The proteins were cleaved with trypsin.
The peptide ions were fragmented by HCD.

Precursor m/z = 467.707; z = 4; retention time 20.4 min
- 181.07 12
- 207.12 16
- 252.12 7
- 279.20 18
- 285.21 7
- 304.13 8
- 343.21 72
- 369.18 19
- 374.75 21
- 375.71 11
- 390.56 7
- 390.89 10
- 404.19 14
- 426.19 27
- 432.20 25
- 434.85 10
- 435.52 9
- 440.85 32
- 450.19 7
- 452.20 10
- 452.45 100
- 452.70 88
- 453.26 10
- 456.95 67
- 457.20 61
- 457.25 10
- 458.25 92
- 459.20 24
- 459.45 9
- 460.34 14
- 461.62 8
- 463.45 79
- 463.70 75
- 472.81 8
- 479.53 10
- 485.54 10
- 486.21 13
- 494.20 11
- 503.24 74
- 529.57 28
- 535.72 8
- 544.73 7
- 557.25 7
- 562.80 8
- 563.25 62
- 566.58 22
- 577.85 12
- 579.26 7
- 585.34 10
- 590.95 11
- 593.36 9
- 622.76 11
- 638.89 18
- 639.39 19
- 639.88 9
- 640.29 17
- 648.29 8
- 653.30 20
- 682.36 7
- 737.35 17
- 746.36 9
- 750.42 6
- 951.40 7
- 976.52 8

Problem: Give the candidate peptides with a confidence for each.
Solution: [Carbamyl]-HTGERPYSC[Carbamidomethyl]PHC[Carbamidomethyl]PAR, 99%

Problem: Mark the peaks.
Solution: 181.07 -> b1, 252.12 -> y4²⁺, 304.13 -> b5-NH3²⁺, 343.21 -> y3, 369.18 -> y6²⁺, 463.45 -> prec-NH3⁴⁺, 463.70 -> prec-NH3⁴⁺ M+1, 486.21 -> b8²⁺, 503.24 -> y4, 529.57 -> y13³⁺, 563.25 -> y14³⁺, 622.76 -> y10²⁺, 640.29 -> y5, 737.35 -> y6

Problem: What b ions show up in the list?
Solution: b1 and b8.

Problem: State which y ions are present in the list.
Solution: y3, y4, y5, y6, y10, y13 and y14.

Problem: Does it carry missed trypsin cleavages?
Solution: No site was missed.

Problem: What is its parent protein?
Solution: Zinc finger and BTB domain-containing protein 7B (ZBTB7B, O15156), residues 396 to 410.